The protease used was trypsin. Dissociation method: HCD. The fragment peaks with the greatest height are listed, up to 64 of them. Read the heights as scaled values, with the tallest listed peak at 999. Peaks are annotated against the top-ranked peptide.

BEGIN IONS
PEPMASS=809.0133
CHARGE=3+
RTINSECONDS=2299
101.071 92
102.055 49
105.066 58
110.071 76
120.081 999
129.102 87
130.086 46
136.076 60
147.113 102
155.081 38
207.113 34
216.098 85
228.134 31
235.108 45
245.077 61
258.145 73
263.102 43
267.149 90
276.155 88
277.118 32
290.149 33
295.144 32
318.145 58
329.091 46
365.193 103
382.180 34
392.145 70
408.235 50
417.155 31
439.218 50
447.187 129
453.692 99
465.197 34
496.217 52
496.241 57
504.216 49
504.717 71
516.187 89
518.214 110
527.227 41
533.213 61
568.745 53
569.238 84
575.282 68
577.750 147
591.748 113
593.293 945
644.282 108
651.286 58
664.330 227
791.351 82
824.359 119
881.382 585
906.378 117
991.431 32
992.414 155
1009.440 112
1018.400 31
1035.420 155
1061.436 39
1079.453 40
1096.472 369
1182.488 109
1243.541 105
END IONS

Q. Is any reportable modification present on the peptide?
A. Yes, the following: trioxidation on C4 and carbamidomethylation on C14.

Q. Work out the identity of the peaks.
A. 147.113 -> y1 +K, 276.155 -> y2 +E, 439.218 -> y3 +Y, 496.241 -> y4 +G, 593.293 -> y5 +P, 664.330 -> y6 +A, 824.359 -> y7 +C[Carbamidomethyl], 881.382 -> y8 +G, 1009.440 -> y9 +Q, 1096.472 -> y10 +S, 1243.541 -> y11 +F, 228.134 -> b2 +IN, 365.193 -> b3 +H, 516.187 -> b4 +C[Trioxidation], 644.282 -> b5 +K, 791.351 -> b6 +F, 906.378 -> b7 +D, 453.692 -> b7^2+, 1035.420 -> b8 +E, 518.214 -> b8^2+, 1182.488 -> b9 +F, 591.748 -> b9^2+, 129.102 -> y1-H2O, 130.086 -> y1-NH3, 258.145 -> y2-H2O, 575.282 -> y5-H2O, 991.431 -> y9-H2O, 992.414 -> y9-NH3, 496.217 -> y9-H2O^2+, 1079.453 -> y10-NH3, 1018.400 -> b8-NH3, 155.081 -> int. PG, 207.113 -> int. FS-CO, 216.098 -> int. SQ, 235.108 -> int. FS, 245.077 -> int. DE, 263.102 -> int. FD, 267.149 -> int. FF-CO, 277.118 -> int. EF, 295.144 -> int. FF, 318.145 -> int. PGY, 392.145 -> int. FDE, 417.155 -> int. HC[Trioxidation]K, 447.187 -> int. PGYE, 101.071 -> Imm-Q, 102.055 -> Imm-E, 110.071 -> Imm-H, 120.081 -> Imm-F, 136.076 -> Imm-Y

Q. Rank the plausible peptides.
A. INHC[Trioxidation]KFDEFFSQGC[Carbamidomethyl]APGYEK - 0.85

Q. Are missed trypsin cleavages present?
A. It contains 1, located after K5.

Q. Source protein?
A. Serotransferrin (Tf, Q921I1), residues 493 to 512; it is shared, with other genes numbering 1.

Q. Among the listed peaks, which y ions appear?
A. y1, y2, y3, y4, y5, y6, y7, y8, y9, y10 and y11.

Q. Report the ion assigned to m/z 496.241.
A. The ion at m/z 496.241 is y4, corresponding to the last 4 residues (GYEK), charge 1+.